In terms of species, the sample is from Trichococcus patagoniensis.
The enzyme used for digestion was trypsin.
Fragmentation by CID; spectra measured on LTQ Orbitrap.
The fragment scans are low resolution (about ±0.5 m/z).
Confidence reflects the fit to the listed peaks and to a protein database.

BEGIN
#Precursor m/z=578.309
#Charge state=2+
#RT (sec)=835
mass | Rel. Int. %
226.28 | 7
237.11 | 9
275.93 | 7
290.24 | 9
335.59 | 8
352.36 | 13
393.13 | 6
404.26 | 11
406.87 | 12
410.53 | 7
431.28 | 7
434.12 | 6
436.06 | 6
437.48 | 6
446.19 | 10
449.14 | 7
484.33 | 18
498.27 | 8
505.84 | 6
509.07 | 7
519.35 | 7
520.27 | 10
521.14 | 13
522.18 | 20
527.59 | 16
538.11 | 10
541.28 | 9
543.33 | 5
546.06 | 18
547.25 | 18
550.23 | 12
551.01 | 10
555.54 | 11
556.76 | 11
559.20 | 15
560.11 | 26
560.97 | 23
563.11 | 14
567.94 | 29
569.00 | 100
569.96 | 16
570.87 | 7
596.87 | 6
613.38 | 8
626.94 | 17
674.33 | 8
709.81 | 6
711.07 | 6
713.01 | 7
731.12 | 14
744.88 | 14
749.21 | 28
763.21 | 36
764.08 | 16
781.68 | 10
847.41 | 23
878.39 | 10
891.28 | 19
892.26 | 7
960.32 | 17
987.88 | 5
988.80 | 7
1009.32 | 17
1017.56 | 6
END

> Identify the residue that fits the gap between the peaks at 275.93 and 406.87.
Delta = 130.94; match: methionine (M) (residue mass 131.04).

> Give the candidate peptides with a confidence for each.
* TYKIKDMEK	0.99

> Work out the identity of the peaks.
569.00: precursor-H2O++
763.21: y6
749.21: b6
522.18: y4
891.28: y7
1009.32: b8
764.08: y6 iso1
527.59: y8++
406.87: y3
446.19: y7++
892.26: y7 iso1
275.93: y2
393.13: b3

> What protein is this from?
Aldehyde-alcohol dehydrogenase (C8U37_1337, A0A2T5I843), residues 589 to 597.

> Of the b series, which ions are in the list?
b3, b6 and b8.

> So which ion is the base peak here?
m/z 569.00 = precursor-H2O++; the whole peptide after loss of water.

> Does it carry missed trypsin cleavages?
2 skipped, after K3 and K5.